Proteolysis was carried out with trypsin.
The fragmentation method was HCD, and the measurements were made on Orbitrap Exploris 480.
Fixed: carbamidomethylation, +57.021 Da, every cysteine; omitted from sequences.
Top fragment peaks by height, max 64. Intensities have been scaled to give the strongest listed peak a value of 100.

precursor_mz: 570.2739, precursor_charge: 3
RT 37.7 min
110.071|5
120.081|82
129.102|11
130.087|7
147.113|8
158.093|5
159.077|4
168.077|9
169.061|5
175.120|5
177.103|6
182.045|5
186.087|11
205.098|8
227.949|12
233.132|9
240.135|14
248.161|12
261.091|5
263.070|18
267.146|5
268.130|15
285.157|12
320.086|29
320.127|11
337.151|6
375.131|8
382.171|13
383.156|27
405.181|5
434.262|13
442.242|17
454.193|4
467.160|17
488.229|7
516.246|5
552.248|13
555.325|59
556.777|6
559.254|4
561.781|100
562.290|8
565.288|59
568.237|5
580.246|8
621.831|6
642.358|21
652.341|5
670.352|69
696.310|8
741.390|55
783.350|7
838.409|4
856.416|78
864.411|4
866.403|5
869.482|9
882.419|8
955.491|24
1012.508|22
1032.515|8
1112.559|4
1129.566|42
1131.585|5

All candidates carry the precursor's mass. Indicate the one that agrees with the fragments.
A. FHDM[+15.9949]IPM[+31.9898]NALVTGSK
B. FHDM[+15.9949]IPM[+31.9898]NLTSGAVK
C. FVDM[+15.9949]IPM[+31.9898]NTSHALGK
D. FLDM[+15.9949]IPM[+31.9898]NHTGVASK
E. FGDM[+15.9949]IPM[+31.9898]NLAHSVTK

Candidate E, FGDM[+15.9949]IPM[+31.9898]NLAHSVTK.

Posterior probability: 0.90
Peaks accounted for: y1+ at 147.113 | y2+ at 248.161 | y4+ at 434.262 | y6+ at 642.358 | y8+ at 869.482 | y9+ at 1032.515 | y10+ at 1129.566 | y10++ at 565.288 | y11++ at 621.831 | b2+ at 205.098 | b3+ at 320.127 | b4+ at 467.160 | b5+ at 580.246 | y1-H2O+ at 129.102 | y1-NH3+ at 130.087 | y10-NH3++ at 556.777 | b5-CH4SO+ at 516.246 | a2+ at 177.103 | a5+ at 552.248 | PM[+31.9898]NLA internal at 559.254 | immonium H at 110.071 | immonium F at 120.081